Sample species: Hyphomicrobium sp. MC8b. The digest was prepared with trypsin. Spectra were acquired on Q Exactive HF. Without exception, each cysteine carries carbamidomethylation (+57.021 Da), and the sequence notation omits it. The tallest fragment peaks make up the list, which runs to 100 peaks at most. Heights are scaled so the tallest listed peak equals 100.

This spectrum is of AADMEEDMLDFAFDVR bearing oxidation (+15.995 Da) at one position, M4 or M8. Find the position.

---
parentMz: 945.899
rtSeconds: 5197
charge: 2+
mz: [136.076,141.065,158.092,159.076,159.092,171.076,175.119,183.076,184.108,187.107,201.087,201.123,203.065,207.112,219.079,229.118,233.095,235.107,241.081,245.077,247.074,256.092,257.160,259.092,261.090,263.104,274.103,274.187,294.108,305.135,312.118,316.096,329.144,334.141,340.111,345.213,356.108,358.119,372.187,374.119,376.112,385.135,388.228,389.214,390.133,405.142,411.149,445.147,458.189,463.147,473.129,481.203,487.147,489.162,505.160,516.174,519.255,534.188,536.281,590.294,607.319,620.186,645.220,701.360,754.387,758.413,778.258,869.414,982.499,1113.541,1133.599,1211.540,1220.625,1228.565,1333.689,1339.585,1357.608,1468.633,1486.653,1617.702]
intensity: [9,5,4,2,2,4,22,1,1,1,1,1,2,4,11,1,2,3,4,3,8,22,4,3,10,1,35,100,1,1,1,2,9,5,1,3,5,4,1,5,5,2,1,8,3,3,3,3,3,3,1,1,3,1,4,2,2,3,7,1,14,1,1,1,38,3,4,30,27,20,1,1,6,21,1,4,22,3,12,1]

y9 at 1113.541, y10 at 1228.565 and y11 at 1357.608 can be explained by M4 but not by M8. Localized to M4: AADM[Oxidation]EEDMLDFAFDVR.

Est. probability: 99%
Matched peaks: 158.092: y1-NH3, 175.119: y1, 201.123: internal-LD-CO, 219.079: internal-DM-CO, 229.118: internal-LD, 235.107: internal-DF-CO, 241.081: internal-EE-H2O, 245.077: internal-ED, 247.074: internal-DM, 257.160: y2-NH3, 259.092: internal-EE, 263.104: internal-DF, 274.187: y2, 334.141: internal-DFA, 356.108: internal-EED-H2O, 372.187: y3-NH3, 374.119: internal-EED, 389.214: y3, 405.142: b4, 463.147: internal-ADM[Oxidation]E, 505.160: internal-EEDM, 516.174: b5-H2O, 519.255: y4-NH3, 534.188: b5, 536.281: y4, 590.294: y5-NH3, 607.319: y5, 645.220: b6-H2O, 754.387: y6, 778.258: b7, 869.414: y7, 982.499: y8, 1113.541: y9, 1211.540: y10-NH3, 1228.565: y10, 1357.608: y11, 1468.633: y12-H2O, 1486.653: y12